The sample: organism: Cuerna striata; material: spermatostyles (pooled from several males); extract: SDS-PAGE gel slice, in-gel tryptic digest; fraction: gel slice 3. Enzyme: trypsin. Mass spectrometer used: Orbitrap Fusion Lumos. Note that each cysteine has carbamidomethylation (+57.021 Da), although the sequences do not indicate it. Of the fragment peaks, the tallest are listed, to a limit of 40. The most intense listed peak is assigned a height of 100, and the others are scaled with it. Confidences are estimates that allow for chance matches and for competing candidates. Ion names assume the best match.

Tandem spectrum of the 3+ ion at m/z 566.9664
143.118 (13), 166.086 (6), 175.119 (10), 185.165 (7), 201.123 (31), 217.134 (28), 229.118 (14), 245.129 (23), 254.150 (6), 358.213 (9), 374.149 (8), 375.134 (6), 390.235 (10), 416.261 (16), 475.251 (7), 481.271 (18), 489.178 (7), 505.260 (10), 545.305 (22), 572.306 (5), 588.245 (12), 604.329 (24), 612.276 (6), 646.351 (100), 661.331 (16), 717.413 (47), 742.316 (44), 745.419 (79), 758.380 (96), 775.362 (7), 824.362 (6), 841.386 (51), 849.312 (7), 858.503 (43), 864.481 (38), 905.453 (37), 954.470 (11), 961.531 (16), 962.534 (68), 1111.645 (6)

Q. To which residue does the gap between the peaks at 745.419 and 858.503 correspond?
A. The gap amounts to 113.084; the matching residue is leucine or isoleucine (L/I) at residue mass 113.084.

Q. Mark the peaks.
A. 646.351 = y5 | 745.419 = y6 | 841.386 = b8 | 742.316 = b7 | 858.503 = y7 | 201.123 = internal-VT | 545.305 = y4 | 416.261 = y3 | 588.245 = b5 | 954.470 = b9 | 175.119 = y1 | 374.149 = b3 | 489.178 = internal-NCVD | 254.150 = internal-PGV | 824.362 = b8-NH3 | 375.134 = internal-CVD | 1111.645 = y10

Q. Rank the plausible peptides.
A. VNCVDPGVIVTELQR, 99%
Further peaks fit a co-eluting peptide: GLPFLVDAATK [z=2] - 390.235 = y4 | 505.260 = y5 | 604.329 = y6 | 717.413 = y7 | 864.481 = y8 | 961.531 = y9